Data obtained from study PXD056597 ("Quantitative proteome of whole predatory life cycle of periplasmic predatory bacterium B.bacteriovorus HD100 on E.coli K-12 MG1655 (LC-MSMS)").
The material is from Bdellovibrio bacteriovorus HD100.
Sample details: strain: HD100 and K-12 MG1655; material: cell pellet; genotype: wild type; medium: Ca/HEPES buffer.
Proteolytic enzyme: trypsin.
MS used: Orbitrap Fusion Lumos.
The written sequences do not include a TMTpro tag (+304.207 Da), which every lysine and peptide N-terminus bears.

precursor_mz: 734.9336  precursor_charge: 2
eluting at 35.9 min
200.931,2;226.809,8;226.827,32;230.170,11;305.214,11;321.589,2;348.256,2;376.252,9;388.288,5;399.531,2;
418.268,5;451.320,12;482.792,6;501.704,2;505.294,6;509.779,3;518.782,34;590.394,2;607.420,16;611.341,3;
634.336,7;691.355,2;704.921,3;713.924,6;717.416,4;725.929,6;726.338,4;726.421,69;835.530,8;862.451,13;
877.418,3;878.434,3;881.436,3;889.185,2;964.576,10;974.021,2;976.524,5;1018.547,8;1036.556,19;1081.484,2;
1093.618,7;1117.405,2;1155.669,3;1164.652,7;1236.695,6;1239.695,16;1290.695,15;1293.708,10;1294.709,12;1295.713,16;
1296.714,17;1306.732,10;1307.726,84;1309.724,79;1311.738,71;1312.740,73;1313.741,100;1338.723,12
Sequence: AEEVERK [95%]
Monoisotopic mass: 1467.8542 Da
Intensity explained: 22%
Backbone bonds with an ion: 5 of 6
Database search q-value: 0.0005
Protein: Large ribosomal subunit protein uL13 (rplM, Q6MQH5)
Location: 8-14
Organism: Bdellovibrio bacteriovorus
Residues the ladder does not order: V4-E5
Fragment assignments:
| m/z | ion |
|---|---|
| 305.214 | whole tag |
| 348.256 | a1 |
| 376.252 | b1 |
| 418.268 | y4^2 |
| 451.320 | y1 |
| 482.792 | y5^2 |
| 505.294 | b2 |
| 509.779 | b6^2 |
| 590.394 | y2-NH3 |
| 607.420 | y2 |
| 634.336 | b3 |
| 725.929 | precursor-H2O^2 |
| 726.421 | precursor-NH3^2 |
| 835.530 | y4 |
| 862.451 | b5 |
| 964.576 | y5 |
| 1018.547 | b6 |
| 1093.618 | y6 |